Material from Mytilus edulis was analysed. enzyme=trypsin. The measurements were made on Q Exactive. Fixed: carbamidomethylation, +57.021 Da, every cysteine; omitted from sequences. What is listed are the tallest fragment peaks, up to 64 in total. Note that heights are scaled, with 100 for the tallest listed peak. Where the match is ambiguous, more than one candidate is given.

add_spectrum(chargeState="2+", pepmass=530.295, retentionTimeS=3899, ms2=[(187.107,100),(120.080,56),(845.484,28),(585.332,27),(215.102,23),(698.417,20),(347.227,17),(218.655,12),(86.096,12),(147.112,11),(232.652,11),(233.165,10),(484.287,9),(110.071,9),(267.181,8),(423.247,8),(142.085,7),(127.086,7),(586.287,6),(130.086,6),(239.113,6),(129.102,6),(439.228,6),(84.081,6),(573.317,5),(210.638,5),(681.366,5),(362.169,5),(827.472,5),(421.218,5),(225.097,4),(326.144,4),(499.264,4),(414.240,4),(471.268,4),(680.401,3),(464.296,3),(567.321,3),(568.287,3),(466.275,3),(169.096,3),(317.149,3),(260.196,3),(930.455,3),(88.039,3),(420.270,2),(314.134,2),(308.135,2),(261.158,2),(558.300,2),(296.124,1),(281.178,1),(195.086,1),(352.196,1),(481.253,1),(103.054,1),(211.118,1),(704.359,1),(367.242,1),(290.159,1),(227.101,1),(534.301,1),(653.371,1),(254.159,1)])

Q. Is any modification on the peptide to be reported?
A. Nope.

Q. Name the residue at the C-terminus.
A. Lysine [K].

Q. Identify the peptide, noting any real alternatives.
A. DVFLTHSLK
Est. probability: 99%

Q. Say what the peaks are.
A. 147.112 = y1, 260.196 = y2, 347.227 = y3, 484.287 = y4, 585.332 = y5, 698.417 = y6, 845.484 = y7, 423.247 = y7^2, 215.102 = b2, 362.169 = b3, 129.102 = y1-H2O, 130.086 = y1-NH3, 466.275 = y4-H2O, 567.321 = y5-H2O, 680.401 = y6-H2O, 827.472 = y7-H2O, 414.240 = y7-H2O^2, 88.039 = a1, 187.107 = a2, 211.118 = int(TH-CO), 225.097 = int(HS), 233.165 = int(FL-CO), 239.113 = int(TH), 261.158 = int(FL), 308.135 = int(THS-H2O), 326.144 = int(THS), 352.196 = int(LTH), 439.228 = int(LTHS), 499.264 = int(FLTH), 84.081 = imm. K-NH3, 86.096 = imm. L/I, 110.071 = imm. H, 120.080 = imm. F
Another precursor seems to contribute: LPRPPPPEMPESLK, 3+, precursor 529.96. Ions: 367.242 = b3, 464.296 = b4, 704.359 = y6, 930.455 = y8